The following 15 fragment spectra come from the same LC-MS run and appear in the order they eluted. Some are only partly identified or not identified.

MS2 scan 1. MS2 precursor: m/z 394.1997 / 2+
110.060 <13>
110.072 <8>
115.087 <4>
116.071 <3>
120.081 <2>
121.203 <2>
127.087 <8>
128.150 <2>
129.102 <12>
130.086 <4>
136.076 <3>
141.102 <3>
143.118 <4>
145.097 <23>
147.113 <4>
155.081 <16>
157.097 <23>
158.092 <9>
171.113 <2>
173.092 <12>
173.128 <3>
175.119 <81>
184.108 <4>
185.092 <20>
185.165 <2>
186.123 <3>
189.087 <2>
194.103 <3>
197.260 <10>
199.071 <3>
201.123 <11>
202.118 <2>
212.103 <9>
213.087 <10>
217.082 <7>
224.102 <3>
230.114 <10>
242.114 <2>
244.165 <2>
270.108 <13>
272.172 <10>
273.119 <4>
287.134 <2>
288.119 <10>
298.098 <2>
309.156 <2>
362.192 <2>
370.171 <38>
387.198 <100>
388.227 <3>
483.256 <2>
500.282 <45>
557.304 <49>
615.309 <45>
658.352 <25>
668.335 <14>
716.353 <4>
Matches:
#1 ATDLDPR, medium, 65%
#2 none of these, very low, 35%
Labelled peaks: {"175.119": "y1", "272.172": "y2", "387.198": "y3", "500.282": "y4", "615.309": "y5", "716.353": "y6", "173.092": "b2", "288.119": "b3", "158.092": "y1-NH3", "370.171": "y3-NH3", "483.256": "y4-NH3", "155.081": "b2-H2O", "270.108": "b3-H2O", "145.097": "a2", "185.092": "int. DP-CO", "189.087": "int. TD-CO", "199.071": "int. TD-H2O", "213.087": "int. DP", "217.082": "int. TD"}

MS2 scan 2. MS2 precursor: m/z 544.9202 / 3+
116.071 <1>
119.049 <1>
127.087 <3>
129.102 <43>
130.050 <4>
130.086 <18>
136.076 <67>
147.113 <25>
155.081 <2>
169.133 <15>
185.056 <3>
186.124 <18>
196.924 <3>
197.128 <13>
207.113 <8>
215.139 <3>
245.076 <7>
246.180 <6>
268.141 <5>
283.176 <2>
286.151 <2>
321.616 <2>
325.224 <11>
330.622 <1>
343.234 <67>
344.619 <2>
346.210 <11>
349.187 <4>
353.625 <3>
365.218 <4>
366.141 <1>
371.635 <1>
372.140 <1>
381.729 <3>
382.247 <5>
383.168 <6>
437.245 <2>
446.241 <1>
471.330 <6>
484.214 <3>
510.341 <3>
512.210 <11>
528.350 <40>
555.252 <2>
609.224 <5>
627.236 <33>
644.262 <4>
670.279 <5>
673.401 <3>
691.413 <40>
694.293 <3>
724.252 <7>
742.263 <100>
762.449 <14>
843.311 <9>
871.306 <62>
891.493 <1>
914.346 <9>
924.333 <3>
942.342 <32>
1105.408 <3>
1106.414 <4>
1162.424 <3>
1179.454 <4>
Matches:
#1 [-17.0265]-QRDEDDEAYGKPVK, high, 99%
PTMs: cyclisation to pyroglutamate on the N-terminus
Bond coverage: 12 of 13
Protein match: Choline transporter-like protein 4 (SLC44A4, Q53GD3)
Residues: 5-18
Labelled peaks: {"147.113": "y1", "246.180": "y2", "343.234": "y3", "471.330": "y4", "528.350": "y5", "691.413": "y6", "346.210": "y6++", "762.449": "y7", "381.729": "y7++", "891.493": "y8", "268.141": "b2", "383.168": "b3", "512.210": "b4", "627.236": "b5", "742.263": "b6", "371.635": "b6++", "871.306": "b7", "942.342": "b8", "1105.408": "b9", "1162.424": "b10", "694.293": "b12++", "129.102": "y1-H2O", "130.086": "y1-NH3", "325.224": "y3-H2O", "437.245": "y8-H2O++", "366.141": "b3-NH3", "609.224": "b5-H2O", "724.252": "b6-H2O", "924.333": "b8-H2O", "484.214": "a4", "843.311": "a7", "914.346": "a8", "169.133": "int. PV-CO", "186.124": "int. GK", "197.128": "int. PV", "245.076": "int. DE", "283.176": "int. GKP", "349.187": "int. YGK", "382.247": "int. GKPV", "446.241": "int. YGKP", "136.076": "imm. Y", "1106.414": "b9 isotope"}

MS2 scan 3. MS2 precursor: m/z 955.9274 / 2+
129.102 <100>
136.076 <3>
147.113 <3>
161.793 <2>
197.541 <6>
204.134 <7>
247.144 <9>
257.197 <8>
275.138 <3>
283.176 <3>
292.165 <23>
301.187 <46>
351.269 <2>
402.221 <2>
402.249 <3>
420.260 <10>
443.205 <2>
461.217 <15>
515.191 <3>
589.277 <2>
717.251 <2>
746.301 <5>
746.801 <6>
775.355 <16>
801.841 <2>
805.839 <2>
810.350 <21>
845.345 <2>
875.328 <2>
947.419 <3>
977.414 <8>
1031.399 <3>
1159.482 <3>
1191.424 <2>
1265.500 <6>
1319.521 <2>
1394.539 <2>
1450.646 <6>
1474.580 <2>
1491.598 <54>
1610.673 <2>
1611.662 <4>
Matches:
#1 YKKPEC[+57.0215]QSDWQC[+57.0215]PGK, high, 99%
PTMs: carbamidomethylation on C6 and carbamidomethylation on C12
Bond coverage: 11 of 14
Protein match: Antileukoproteinase (SLPI, P03973)
Residues: 46-60
Labelled peaks: {"147.113": "y1", "204.134": "y2", "301.187": "y3", "461.217": "y4", "589.277": "y5", "775.355": "y6", "977.414": "y8", "1265.500": "y10", "1394.539": "y11", "1491.598": "y12", "746.301": "y12++", "810.350": "y13++", "292.165": "b2", "420.260": "b3", "1450.646": "b11", "1610.673": "b12", "805.839": "b12++", "129.102": "y1-H2O", "283.176": "y3-H2O", "443.205": "y4-H2O", "1474.580": "y12-NH3", "801.841": "y13-NH3++", "275.138": "b2-NH3", "402.249": "b3-H2O", "947.419": "parent-NH3++", "257.197": "int. KK", "515.191": "int. PEC[+57.0215]Q", "717.251": "int. PEC[+57.0215]QSD", "136.076": "imm. Y", "746.801": "y12++ isotope"}

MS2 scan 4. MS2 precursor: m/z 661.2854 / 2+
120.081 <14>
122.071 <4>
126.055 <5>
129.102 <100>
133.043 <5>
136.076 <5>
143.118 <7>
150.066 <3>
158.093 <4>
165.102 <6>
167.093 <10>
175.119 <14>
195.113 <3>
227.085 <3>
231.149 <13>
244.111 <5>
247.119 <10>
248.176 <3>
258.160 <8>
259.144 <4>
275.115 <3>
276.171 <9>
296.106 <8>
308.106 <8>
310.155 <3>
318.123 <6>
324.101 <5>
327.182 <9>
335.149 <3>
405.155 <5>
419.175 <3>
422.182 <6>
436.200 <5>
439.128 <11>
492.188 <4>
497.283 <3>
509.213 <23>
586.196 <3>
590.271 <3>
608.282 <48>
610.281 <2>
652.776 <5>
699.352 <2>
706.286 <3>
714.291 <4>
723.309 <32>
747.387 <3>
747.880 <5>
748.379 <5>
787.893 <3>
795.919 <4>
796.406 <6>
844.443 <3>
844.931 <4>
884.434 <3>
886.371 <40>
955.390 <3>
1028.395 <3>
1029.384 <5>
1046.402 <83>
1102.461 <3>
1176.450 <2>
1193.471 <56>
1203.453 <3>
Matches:
#1 KFC[+57.0215]YDVSSC[+57.0215]R, high, 99%
PTMs: carbamidomethylation on C3 and carbamidomethylation on C9
Bond coverage: 9 of 9
Protein match: Protein LEG1 homolog (LEG1, Q6P5S2)
Residues: 167-176
Labelled peaks: {"175.119": "y1", "335.149": "y2", "422.182": "y3", "509.213": "y4", "608.282": "y5", "723.309": "y6", "886.371": "y7", "1046.402": "y8", "1193.471": "y9", "276.171": "b2", "436.200": "b3", "714.291": "b5", "158.093": "y1-NH3", "318.123": "y2-NH3", "405.155": "y3-NH3", "492.188": "y4-NH3", "590.271": "y5-H2O", "706.286": "y6-NH3", "1028.395": "y8-H2O", "1029.384": "y8-NH3", "1176.450": "y9-NH3", "258.160": "b2-H2O", "259.144": "b2-NH3", "419.175": "b3-NH3", "248.176": "a2", "652.776": "parent-NH3++", "296.106": "int. C[+57.0215]Y-CO", "308.106": "int. FC[+57.0215]", "324.101": "int. C[+57.0215]Y", "439.128": "int. C[+57.0215]YD", "586.196": "int. FC[+57.0215]YD", "120.081": "imm. F", "133.043": "imm. C(cam)", "136.076": "imm. Y"}

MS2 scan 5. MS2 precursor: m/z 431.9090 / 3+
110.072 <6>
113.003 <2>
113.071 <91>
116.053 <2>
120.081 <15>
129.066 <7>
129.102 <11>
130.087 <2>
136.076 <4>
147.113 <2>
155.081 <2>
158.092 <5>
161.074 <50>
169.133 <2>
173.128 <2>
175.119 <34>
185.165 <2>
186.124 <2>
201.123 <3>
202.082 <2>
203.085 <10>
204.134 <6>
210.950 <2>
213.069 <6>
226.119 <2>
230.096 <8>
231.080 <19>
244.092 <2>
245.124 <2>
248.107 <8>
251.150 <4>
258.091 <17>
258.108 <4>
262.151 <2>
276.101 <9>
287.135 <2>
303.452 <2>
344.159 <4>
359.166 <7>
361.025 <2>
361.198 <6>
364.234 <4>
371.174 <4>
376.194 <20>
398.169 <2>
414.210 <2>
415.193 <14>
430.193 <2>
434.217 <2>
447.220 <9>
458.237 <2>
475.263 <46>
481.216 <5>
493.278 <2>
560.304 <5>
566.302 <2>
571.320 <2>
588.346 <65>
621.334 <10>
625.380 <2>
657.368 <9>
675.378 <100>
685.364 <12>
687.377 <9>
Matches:
#1 LLHEQIINEGK, fairly high, 90%
PTMs: none
Bond coverage: 7 of 10
Protein match: Transmembrane channel-like protein 5 (TMC5, Q6UXY8)
Residues: 935-945
Labelled peaks: {"147.113": "y1", "204.134": "y2", "447.220": "y4", "560.304": "y5", "364.234": "b3", "493.278": "b4", "621.334": "b5", "129.102": "y1-H2O", "130.087": "y1-NH3", "186.124": "y2-H2O", "430.193": "y4-NH3", "475.263": "b4-H2O", "110.072": "imm. H"}

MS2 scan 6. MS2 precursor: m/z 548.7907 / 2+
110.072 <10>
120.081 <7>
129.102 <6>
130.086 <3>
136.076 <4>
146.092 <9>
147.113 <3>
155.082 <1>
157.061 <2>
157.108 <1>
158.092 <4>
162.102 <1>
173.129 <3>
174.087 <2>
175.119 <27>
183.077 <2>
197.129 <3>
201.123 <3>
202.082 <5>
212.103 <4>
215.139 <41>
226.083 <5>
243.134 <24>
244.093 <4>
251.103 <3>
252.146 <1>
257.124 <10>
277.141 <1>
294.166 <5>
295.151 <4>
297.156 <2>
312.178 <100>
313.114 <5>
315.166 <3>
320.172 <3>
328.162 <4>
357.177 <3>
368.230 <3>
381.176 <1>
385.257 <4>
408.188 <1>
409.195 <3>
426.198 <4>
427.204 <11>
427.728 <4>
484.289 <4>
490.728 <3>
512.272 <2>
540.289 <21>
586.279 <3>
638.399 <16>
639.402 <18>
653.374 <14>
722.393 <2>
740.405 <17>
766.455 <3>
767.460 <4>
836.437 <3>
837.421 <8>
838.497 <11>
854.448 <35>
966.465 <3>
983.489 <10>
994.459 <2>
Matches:
#1 LENSLLDHR, high, 99%
PTMs: none
Bond coverage: 8 of 8
Protein match: Carbonic anhydrase 6 (CA6, P23280)
Residues: 247-255
Labelled peaks: {"175.119": "y1", "312.178": "y2", "427.204": "y3", "540.289": "y4", "653.374": "y5", "740.405": "y6", "854.448": "y7", "427.728": "y7++", "983.489": "y8", "243.134": "b2", "357.177": "b3", "157.108": "y1-H2O", "158.092": "y1-NH3", "294.166": "y2-H2O", "295.151": "y2-NH3", "409.195": "y3-H2O", "722.393": "y6-H2O", "836.437": "y7-H2O", "837.421": "y7-NH3", "966.465": "y8-NH3", "426.198": "b4-H2O", "215.139": "a2", "173.129": "int. SL-CO", "174.087": "int. NS-CO", "201.123": "int. SL", "202.082": "int. NS", "226.083": "int. EN-H2O", "244.093": "int. EN", "297.156": "int. NSL-H2O", "315.166": "int. NSL", "110.072": "imm. H"}

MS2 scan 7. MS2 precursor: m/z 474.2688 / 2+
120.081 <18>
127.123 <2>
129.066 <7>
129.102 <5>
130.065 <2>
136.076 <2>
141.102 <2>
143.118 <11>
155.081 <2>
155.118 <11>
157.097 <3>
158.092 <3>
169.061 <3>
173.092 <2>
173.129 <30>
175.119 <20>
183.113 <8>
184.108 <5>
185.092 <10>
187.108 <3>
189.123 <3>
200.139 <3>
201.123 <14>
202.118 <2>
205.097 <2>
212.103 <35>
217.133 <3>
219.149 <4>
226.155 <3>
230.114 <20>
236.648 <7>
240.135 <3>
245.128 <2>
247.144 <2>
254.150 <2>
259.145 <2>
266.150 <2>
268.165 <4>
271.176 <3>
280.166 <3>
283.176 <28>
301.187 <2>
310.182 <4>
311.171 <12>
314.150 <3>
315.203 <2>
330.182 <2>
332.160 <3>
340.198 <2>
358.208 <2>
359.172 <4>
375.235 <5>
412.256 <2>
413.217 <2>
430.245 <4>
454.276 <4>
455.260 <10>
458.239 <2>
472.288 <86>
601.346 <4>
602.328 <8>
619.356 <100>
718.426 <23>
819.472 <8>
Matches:
#1 GATVFPSLR, high, 99%
PTMs: none
Bond coverage: 6 of 8
Protein match: Mucin-5AC (MUC5AC, P98088)
Residues: 56-64
Labelled peaks: {"175.119": "y1", "375.235": "y3", "472.288": "y4", "236.648": "y4++", "619.356": "y5", "310.182": "y5++", "718.426": "y6", "819.472": "y7", "129.066": "b2", "230.114": "b3", "158.092": "y1-NH3", "271.176": "y2-NH3", "358.208": "y3-NH3", "454.276": "y4-H2O", "455.260": "y4-NH3", "601.346": "y5-H2O", "602.328": "y5-NH3", "212.103": "b3-H2O", "311.171": "b4-H2O", "458.239": "b5-H2O", "202.118": "a3", "155.081": "int. AT-H2O", "157.097": "int. PS-CO", "173.092": "int. AT", "173.129": "int. TV-CO", "183.113": "int. TV-H2O", "185.092": "int. PS", "201.123": "int. TV", "217.133": "int. FP-CO", "219.149": "int. VF-CO", "245.128": "int. FP", "247.144": "int. VF", "314.150": "int. FPS-H2O", "332.160": "int. FPS", "120.081": "imm. F"}

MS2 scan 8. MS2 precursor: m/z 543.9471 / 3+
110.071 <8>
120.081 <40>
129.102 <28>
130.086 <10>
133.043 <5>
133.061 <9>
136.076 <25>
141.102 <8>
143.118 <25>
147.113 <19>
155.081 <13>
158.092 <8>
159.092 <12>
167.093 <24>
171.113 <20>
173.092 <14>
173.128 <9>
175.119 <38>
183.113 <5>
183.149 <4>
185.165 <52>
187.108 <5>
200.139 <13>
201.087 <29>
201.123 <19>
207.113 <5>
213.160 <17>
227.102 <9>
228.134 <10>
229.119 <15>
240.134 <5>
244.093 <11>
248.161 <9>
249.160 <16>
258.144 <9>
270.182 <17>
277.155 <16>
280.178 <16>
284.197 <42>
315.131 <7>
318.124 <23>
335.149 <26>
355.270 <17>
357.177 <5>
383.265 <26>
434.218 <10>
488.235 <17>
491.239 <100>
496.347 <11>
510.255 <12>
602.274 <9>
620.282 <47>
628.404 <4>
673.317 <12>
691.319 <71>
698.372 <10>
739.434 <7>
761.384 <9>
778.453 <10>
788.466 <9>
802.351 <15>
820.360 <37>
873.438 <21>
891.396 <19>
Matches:
#1 LGLVLDQAEAEGVC[+57.0215]R, high, 99%
PTMs: carbamidomethylation on C14
Bond coverage: 12 of 14
Protein match: Calcyphosin (CAPS, Q13938)
Residues: 139-153
Labelled peaks: {"175.119": "y1", "335.149": "y2", "434.218": "y3", "491.239": "y4", "620.282": "y5", "691.319": "y6", "820.360": "y7", "891.396": "y8", "171.113": "b2", "284.197": "b3", "383.265": "b4", "496.347": "b5", "739.434": "b7", "158.092": "y1-NH3", "318.124": "y2-NH3", "602.274": "y5-H2O", "802.351": "y7-H2O", "143.118": "a2", "355.270": "a4", "173.092": "int. AE-CO", "185.165": "int. LV-CO", "201.087": "int. AE", "201.123": "int. LD-CO", "213.160": "int. LV", "229.119": "int. LD", "244.093": "int. DQ", "270.182": "int. GLV", "315.131": "int. DQA", "357.177": "int. LDQ", "133.043": "imm. C(cam)"}

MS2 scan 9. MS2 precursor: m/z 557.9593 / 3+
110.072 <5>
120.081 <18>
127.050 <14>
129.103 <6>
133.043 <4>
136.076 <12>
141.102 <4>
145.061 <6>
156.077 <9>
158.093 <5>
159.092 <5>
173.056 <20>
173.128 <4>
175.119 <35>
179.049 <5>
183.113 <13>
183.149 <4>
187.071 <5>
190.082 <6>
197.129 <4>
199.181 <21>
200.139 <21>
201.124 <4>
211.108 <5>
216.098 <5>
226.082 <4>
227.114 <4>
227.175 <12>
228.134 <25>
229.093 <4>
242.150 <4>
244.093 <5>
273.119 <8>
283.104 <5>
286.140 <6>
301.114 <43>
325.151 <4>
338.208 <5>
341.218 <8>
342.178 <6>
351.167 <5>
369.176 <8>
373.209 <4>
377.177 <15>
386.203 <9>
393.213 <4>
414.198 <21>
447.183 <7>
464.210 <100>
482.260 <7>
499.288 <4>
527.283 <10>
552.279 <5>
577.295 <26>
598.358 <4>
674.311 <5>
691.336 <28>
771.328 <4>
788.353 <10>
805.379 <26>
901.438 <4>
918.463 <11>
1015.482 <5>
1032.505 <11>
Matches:
#1 GDQLILNLNNISSDR, high, 99%
PTMs: none
Bond coverage: 12 of 14
Protein match: BPI fold-containing family B member 1 (BPIFB1, Q8TDL5)
Residues: 392-406
Labelled peaks: {"175.119": "y1", "377.177": "y3", "464.210": "y4", "577.295": "y5", "691.336": "y6", "805.379": "y7", "918.463": "y8", "1032.505": "y9", "173.056": "b2", "301.114": "b3", "414.198": "b4", "527.283": "b5", "158.093": "y1-NH3", "447.183": "y4-NH3", "674.311": "y6-NH3", "788.353": "y7-NH3", "901.438": "y8-NH3", "1015.482": "y9-NH3", "283.104": "b3-H2O", "145.061": "a2", "273.119": "a3", "386.203": "a4", "499.288": "a5", "552.279": "parent-NH3+++", "173.128": "int. IS-CO", "183.113": "int. IS-H2O", "199.181": "int. LI-CO", "200.139": "int. LN-CO", "201.124": "int. IS", "216.098": "int. DQ-CO", "227.175": "int. LI", "228.134": "int. LN", "229.093": "int. NN", "242.150": "int. QL", "244.093": "int. DQ", "341.218": "int. ILN", "342.178": "int. NLN"}

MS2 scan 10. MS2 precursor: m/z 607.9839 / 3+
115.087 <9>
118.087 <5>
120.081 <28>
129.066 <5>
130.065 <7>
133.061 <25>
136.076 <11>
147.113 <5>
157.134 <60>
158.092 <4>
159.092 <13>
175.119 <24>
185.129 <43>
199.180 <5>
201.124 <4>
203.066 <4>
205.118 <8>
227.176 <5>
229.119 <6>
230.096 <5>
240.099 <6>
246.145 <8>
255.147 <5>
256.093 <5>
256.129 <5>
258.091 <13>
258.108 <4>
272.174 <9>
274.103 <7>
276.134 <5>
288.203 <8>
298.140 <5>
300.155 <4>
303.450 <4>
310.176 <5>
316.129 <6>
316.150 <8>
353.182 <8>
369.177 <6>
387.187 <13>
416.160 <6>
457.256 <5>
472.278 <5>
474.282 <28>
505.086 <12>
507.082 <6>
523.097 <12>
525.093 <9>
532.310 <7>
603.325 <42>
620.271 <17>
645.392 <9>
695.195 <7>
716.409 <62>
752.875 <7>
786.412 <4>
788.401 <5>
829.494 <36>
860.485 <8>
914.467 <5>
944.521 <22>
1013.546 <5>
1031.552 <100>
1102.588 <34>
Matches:
#1 EQLYWELSQLTNGIK, fairly high, 90%
PTMs: none
Bond coverage: 5 of 14
Protein match: Mucin-16 (MUC16, Q8WXI7)
Labelled peaks: {"147.113": "y1", "532.310": "y5", "645.392": "y6", "860.485": "y8", "258.108": "b2", "240.099": "b2-H2O", "353.182": "b3-H2O", "136.076": "imm. Y", "159.092": "imm. W"}
Likely interfering peptide: LASDLLEWIR [z=2] - y1 175.119, b2 185.129, y2 288.203, b4 387.187, y3 474.282, y4 603.325, y5 716.409, y6 829.494, y7 944.521, y8 1031.552, y9 1102.588

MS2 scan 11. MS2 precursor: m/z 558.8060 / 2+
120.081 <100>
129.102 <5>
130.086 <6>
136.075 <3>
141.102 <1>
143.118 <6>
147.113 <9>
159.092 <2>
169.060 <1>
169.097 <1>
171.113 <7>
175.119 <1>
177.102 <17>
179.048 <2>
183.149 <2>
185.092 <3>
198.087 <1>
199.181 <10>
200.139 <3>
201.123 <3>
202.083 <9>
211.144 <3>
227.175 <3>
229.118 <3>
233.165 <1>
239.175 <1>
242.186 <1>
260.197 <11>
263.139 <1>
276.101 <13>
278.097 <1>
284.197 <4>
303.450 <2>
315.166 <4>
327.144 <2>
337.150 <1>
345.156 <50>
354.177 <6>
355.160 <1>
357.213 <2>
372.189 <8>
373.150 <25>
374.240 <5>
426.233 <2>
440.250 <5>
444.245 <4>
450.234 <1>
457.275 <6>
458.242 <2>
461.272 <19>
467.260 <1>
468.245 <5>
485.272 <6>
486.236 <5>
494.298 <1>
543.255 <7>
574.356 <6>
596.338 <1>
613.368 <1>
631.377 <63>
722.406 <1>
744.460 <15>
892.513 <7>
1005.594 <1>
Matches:
#1 [-17.0265]-QGGFLGLSNIK, high, 99%
PTMs: cyclisation to pyroglutamate on the N-terminus
Bond coverage: 8 of 10
Protein match: Mucin-1 (MUC1, P15941)
Residues: 1083-1093
Labelled peaks: {"147.113": "y1", "260.197": "y2", "374.240": "y3", "461.272": "y4", "574.356": "y5", "631.377": "y6", "744.460": "y7", "169.060": "b2", "373.150": "b4", "486.236": "b5", "543.255": "b6", "129.102": "y1-H2O", "130.086": "y1-NH3", "242.186": "y2-H2O", "357.213": "y3-NH3", "444.245": "y4-NH3", "613.368": "y6-H2O", "198.087": "a3", "345.156": "a4", "458.242": "a5", "143.118": "int. LG-CO", "171.113": "int. LG", "201.123": "int. LS", "202.083": "int. SN", "284.197": "int. LGL", "315.166": "int. LSN", "372.189": "int. GLSN", "120.081": "imm. F"}

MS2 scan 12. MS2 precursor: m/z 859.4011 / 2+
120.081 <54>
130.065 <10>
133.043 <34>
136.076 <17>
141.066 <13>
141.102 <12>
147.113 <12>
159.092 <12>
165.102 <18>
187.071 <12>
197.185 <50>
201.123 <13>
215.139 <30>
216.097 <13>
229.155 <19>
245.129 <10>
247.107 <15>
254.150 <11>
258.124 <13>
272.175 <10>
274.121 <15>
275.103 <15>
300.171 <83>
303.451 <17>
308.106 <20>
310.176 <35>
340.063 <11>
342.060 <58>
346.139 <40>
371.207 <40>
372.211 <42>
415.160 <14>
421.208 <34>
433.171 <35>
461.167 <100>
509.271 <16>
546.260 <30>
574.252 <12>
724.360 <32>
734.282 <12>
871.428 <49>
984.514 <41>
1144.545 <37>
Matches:
#1 [-17.0265]-QYADIC[+57.0215]LFNTAQYK, high, 99%
PTMs: cyclisation to pyroglutamate on the N-terminus and carbamidomethylation on C6
Bond coverage: 10 of 13
Protein match: Beta-arrestin-1 (ARRB1, P49407)
Residues: 237-250
Labelled peaks: {"147.113": "y1", "310.176": "y2", "509.271": "y4", "724.360": "y6", "871.428": "y7", "984.514": "y8", "1144.545": "y9", "275.103": "b2", "346.139": "b3", "461.167": "b4", "574.252": "b5", "734.282": "b6", "421.208": "y3-NH3", "247.107": "a2", "433.171": "a4", "546.260": "a5", "187.071": "int. AD", "216.097": "int. NT", "274.121": "int. IC[+57.0215]", "120.081": "imm. F", "133.043": "imm. C(cam)", "136.076": "imm. Y"}

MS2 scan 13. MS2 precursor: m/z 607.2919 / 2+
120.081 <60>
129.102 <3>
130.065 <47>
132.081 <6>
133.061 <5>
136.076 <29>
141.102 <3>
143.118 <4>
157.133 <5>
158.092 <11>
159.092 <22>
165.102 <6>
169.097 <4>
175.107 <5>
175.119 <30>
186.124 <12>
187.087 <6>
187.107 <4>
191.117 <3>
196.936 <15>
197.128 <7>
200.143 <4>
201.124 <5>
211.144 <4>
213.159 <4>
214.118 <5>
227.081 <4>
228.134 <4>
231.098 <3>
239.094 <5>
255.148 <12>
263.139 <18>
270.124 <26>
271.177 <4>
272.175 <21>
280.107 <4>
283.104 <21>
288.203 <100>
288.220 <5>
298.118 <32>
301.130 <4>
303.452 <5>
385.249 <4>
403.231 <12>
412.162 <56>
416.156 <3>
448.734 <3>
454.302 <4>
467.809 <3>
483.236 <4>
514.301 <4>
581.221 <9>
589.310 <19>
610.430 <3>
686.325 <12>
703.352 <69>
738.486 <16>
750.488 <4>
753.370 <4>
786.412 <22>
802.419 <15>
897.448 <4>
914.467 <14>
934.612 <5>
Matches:
#1 [-17.0265]-QWNVNWDIR, high, 99%
PTMs: cyclisation to pyroglutamate on the N-terminus
Bond coverage: 7 of 8
Protein match: Fermitin family homolog 3 (FERMT3, Q86UX7)
Residues: 599-607
Labelled peaks: {"175.119": "y1", "288.203": "y2", "403.231": "y3", "589.310": "y4", "703.352": "y5", "802.419": "y6", "298.118": "b2", "412.162": "b3", "158.092": "y1-NH3", "271.177": "y2-NH3", "686.325": "y5-NH3", "280.107": "b2-H2O", "270.124": "a2", "186.124": "int. NV-CO", "214.118": "int. NV", "301.130": "int. WN", "416.156": "int. NWD", "159.092": "imm. W"}

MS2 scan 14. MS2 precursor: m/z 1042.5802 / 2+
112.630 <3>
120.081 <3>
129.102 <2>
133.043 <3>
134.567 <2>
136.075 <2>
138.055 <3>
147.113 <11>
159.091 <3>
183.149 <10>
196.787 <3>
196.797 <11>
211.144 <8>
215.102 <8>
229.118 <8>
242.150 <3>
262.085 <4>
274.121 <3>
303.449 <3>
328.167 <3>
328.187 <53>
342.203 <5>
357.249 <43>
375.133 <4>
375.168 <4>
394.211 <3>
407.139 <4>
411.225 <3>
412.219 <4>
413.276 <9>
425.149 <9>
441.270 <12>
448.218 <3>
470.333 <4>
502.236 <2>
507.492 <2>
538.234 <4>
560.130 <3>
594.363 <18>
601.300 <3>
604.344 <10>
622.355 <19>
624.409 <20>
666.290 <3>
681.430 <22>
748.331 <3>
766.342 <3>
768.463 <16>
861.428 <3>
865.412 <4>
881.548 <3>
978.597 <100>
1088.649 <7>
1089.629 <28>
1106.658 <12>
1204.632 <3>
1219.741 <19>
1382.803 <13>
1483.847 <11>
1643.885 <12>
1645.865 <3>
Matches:
#1 VDLLC[+57.0215]TYLQPLSGPGLPIK, high, 99%
PTMs: carbamidomethylation on C5
Bond coverage: 15 of 18
Protein match: Mucin-16 (MUC16, Q8WXI7)
Residues: 13992-14010
Labelled peaks: {"147.113": "y1", "357.249": "y3", "470.333": "y4", "624.409": "y6", "681.430": "y7", "768.463": "y8", "881.548": "y9", "978.597": "y10", "1106.658": "y11", "1219.741": "y12", "1382.803": "y13", "1483.847": "y14", "1643.885": "y15", "215.102": "b2", "328.187": "b3", "441.270": "b4", "601.300": "b5", "865.412": "b7", "129.102": "y1-H2O", "1088.649": "y11-H2O", "1089.629": "y11-NH3", "413.276": "a4", "183.149": "int. PL-CO", "211.144": "int. PL", "229.118": "int. DL", "242.150": "int. LQ", "262.085": "int. C[+57.0215]T", "274.121": "int. LC[+57.0215]", "342.203": "int. DLL", "375.168": "int. LC[+57.0215]T", "407.139": "int. C[+57.0215]TY-H2O", "425.149": "int. C[+57.0215]TY", "502.236": "int. DLLC[+57.0215]", "538.234": "int. LC[+57.0215]TY", "133.043": "imm. C(cam)", "136.075": "imm. Y"}

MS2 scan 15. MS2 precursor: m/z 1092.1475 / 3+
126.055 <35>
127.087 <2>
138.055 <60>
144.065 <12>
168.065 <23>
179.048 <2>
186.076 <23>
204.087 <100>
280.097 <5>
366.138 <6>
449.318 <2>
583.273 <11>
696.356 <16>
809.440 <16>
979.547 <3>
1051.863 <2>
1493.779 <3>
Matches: no confident match

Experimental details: The sample is from Homo sapiens. Recorded for this sample: material: sputum. The digesting enzyme was trypsin. Tandem mass spectra were obtained on Q Exactive HF.